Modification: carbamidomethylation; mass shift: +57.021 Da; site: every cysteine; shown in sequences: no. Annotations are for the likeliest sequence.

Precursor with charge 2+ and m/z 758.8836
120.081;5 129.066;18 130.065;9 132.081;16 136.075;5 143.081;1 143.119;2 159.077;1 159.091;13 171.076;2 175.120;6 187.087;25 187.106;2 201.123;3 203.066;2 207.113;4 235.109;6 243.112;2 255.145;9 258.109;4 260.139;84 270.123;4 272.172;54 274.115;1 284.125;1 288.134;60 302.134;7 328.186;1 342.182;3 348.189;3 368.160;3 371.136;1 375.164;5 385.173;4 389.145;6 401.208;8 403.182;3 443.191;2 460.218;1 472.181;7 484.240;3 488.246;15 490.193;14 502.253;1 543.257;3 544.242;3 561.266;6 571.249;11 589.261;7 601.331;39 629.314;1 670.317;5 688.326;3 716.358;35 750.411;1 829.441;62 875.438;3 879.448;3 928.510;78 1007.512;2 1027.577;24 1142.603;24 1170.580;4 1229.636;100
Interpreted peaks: imm W 159.091 | y1 175.120 | internal IS 201.123 | internal SD 203.066 | y2-NH3 255.145 | a2 260.139 | b2-H2O 270.123 | y2 272.172 | internal SDV-H2O 284.125 | b2 288.134 | internal SDV 302.134 | internal VID 328.186 | internal WSD-H2O 371.136 | b3 375.164 | internal WSD 389.145 | b4-H2O 472.181 | y4 488.246 | b4 490.193 | a5 561.266 | b5-H2O 571.249 | b5 589.261 | y5 601.331 | b6-H2O 670.317 | b6 688.326 | y6 716.358 | y7 829.441 | y8 928.510 | y9 1027.577 | y10 1142.603 | y11 1229.636
Best match: TWSDVVIDISEPR
Certainty: very high, 99%
Precursor mass error: -2.8 ppm; Share of listed intensity explained: 81%; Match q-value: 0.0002; Organism: Verticillium dahliae

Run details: Sample source (organism): Verticillium dahliae JR2. Experimental condition: strain: JR2; material: mycelium; medium: simulated xylem medium; time: 2 days; extract: GFP pull-down eluate. Protease for the digest: trypsin. Measured on Q Exactive HF. Charge deconvolution was applied to those fragments whose charge was readable.